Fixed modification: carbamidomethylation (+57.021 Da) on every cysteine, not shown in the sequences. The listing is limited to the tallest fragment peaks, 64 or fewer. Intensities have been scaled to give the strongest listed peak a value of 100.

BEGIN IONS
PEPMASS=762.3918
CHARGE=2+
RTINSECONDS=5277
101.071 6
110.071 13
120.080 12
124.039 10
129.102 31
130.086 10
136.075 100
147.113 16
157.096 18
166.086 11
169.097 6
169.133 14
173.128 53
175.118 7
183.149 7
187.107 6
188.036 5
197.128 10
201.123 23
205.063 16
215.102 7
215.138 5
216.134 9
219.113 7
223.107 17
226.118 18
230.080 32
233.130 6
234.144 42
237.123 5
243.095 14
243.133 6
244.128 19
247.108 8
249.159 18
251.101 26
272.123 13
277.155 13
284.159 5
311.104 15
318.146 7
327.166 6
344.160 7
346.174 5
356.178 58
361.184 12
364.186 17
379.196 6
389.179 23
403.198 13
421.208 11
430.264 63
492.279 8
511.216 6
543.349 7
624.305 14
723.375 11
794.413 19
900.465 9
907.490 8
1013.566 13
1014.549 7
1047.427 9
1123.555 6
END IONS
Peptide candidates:
1. SIYM(+15.99)LNDQLPVSK (confidence 0.99)
Formula: C67H110N16O22S; Explained intensity: 42%; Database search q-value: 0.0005; Observed mass: 1522.769 Da
Fragment ions: 101.071: immonium Q, 129.102: y1-H2O, 130.086: y1-NH3, 136.075: immonium Y, 147.113: y1, 173.128: a2, 201.123: b2, 216.134: y2-H2O, 234.144: y2, 284.159: int(PVS), 346.174: b3-H2O, 364.186: b3, 430.264: y4, 511.216: b4, 543.349: y5, 624.305: b5, 1013.566: y9

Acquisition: Protease used: trypsin. Measured on Q Exactive (HCD).